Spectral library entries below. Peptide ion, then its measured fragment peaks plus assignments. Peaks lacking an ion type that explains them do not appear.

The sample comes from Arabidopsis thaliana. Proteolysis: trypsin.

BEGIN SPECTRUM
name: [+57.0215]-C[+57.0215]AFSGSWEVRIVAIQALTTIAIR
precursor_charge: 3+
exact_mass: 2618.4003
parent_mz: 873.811
M/Z | rel_int | Ion
175.12 | 8 | y(1)
190.06 | 20 | a(1)
261.10 | 39 | a(2)
289.10 | 44 | b(2)
436.17 | 14 | b(3)
573.38 | 9 | y(5)
674.42 | 12 | y(6)
675.82 | 14 | b(11) 2+
760.87 | 14 | b(13) 2+
787.50 | 16 | y(7)
819.52 | 14 | y(15) 2+
858.55 | 21 | y(8)
916.96 | 13 | b(16) 2+
977.09 | 14 | y(17) 2+
986.60 | 13 | y(9)
1020.61 | 11 | y(18) 2+
1049.11 | 27 | y(19) 2+
1092.63 | 57 | y(20) 2+
1099.70 | 8 | y(10)
1166.16 | 100 | y(21) 2+
1170.73 | 14 | y(11)
1201.69 | 16 | y(22) 2+
END SPECTRUM
Estimated probability: 90%

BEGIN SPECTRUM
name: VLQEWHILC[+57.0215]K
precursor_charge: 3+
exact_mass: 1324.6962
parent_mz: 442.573
M/Z | rel_int | Ion
147.11 | 18 | y(1)
159.09 | 9 | imm. W
185.16 | 83 | a(2)
213.16 | 17 | b(2)
230.11 | 6 | int QE-CO
240.10 | 7 | int QE-H2O
242.15 | 17 | int LQ
258.11 | 9 | int QE
274.12 | 6 | int LC[+57.0215]
289.13 | 7 | y(2)-H2O
307.14 | 41 | y(2)
335.69 | 8 | y(5) 2+
420.23 | 33 | y(3)
428.73 | 12 | y(6) 2+
437.23 | 7 | int WHI
453.19 | 7 | int EWH
484.24 | 10 | y(7)-H2O 2+
533.31 | 22 | y(4)
548.77 | 100 | y(8)-NH3 2+
557.28 | 15 | y(8) 2+
566.27 | 5 | int EWHI
613.82 | 23 | y(9) 2+
614.32 | 26 | y(9) 2+ M+1
670.37 | 22 | y(5)
856.45 | 18 | y(6)
985.49 | 20 | y(7)
END SPECTRUM
Estimated probability: 99%